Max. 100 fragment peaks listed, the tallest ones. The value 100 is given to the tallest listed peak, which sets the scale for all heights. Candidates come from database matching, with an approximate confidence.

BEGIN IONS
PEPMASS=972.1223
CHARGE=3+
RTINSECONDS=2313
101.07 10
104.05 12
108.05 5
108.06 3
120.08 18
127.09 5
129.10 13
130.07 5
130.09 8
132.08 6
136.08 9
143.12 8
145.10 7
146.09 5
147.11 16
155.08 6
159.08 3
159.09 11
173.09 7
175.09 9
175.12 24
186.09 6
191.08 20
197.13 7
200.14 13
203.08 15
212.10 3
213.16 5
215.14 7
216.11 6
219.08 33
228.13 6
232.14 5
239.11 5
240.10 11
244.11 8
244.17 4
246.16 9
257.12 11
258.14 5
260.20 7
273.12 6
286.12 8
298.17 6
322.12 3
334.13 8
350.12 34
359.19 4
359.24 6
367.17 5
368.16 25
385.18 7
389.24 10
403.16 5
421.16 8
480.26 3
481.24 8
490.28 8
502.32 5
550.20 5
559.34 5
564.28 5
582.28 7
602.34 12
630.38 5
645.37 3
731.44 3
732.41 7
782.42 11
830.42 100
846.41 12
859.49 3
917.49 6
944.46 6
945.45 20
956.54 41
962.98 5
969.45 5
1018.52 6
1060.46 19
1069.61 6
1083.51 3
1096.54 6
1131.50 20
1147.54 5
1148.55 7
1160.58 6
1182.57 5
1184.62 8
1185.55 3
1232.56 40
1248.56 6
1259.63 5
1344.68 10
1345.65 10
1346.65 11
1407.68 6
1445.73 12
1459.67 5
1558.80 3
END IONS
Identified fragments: {"Imm-Q": 101.07, "Imm-M": 104.05, "Imm-F": 120.08, "b2-CH4SO": 155.08, "y1": 175.12, "a2": 191.08, "b2": 219.08, "y2": 246.16, "int. SAN": 273.12, "y3": 359.24, "y4": 490.28, "y7": 830.42, "y8": 945.45, "y9": 1060.46, "y10": 1131.50, "y11": 1232.56, "y12": 1345.65, "y12 13C": 1346.65}
First choice: M[+15.9949]AM[+15.9949]AETGQGKLFSANITADDPNEMIAR
Estimated probability: 90%
Other contenders: -
PTMs: oxidation on M1 and oxidation on M3
Formula: C120H196N34O44S3
Bonds covered: 11 of 26
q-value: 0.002
Stretches of unproven order: M1-A2, M3-N15, P21-E23

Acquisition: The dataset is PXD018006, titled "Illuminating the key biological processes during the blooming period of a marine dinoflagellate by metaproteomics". The sample was obtained from Prorocentrum donghaiense. Experimental condition: material: cells (field phytoplankton); setting: coastal sea, dinoflagellate bloom area; extract: tryptic peptides, high-pH reversed-phase fraction. The protein sample was treated with trypsin for digestion. Recorded with HCD fragmentation (instrument: Q Exactive HF).